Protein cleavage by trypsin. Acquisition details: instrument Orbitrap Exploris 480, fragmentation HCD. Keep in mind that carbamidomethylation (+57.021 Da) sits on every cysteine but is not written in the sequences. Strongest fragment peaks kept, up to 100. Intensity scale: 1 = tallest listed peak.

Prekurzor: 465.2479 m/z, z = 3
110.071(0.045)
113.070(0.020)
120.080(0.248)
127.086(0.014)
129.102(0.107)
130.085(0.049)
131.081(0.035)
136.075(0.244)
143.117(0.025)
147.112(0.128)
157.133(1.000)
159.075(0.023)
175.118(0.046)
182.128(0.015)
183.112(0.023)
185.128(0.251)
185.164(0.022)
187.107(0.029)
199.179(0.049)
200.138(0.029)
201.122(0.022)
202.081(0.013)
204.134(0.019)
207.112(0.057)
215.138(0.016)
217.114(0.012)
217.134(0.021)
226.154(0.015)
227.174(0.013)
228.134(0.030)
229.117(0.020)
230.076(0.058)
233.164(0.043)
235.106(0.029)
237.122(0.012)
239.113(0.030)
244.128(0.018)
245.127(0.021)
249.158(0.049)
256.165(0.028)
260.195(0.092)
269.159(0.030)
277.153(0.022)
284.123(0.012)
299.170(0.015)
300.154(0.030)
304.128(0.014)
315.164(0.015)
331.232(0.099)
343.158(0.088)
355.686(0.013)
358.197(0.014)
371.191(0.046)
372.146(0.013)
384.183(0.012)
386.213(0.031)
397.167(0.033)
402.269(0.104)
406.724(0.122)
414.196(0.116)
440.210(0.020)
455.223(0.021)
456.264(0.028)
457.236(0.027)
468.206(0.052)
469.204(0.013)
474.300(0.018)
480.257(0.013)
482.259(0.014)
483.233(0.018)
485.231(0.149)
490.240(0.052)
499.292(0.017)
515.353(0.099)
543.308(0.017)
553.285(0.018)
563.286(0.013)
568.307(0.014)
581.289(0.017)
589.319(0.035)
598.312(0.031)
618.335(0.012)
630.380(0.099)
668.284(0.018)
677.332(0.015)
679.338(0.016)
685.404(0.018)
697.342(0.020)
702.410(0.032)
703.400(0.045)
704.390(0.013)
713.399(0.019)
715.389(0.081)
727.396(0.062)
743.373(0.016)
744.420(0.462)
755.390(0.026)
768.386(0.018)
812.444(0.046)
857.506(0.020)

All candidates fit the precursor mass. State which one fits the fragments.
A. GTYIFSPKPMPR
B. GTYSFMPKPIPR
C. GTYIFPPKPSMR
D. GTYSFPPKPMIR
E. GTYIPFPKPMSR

C
The b and y ion matches total 6 for A, 3 for B, 10 for C, 3 for D and 8 for E.

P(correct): 99%
Matched peaks: 175.12 is y1 +R, 490.24 is y4 +PSM, 618.34 is y5 +K, 715.39 is y6 +P, 358.20 is y6^2, 812.44 is y7 +P, 406.72 is y7^2, 480.26 is y8^2 +F, 159.08 is b2 +GT, 679.34 is b6, 304.13 is b3-H2O, 131.08 is a2, 120.08 is immonium F, 136.08 is immonium Y
Another precursor seems to contribute: ALNDLAAIK [z=2] - 147.11 is y1, 185.13 is b2, 260.20 is y2, 299.17 is b3, 331.23 is y3, 402.27 is y4, 414.20 is b4, 515.35 is y5, 598.31 is b6, 630.38 is y6, 744.42 is y7, 857.51 is y8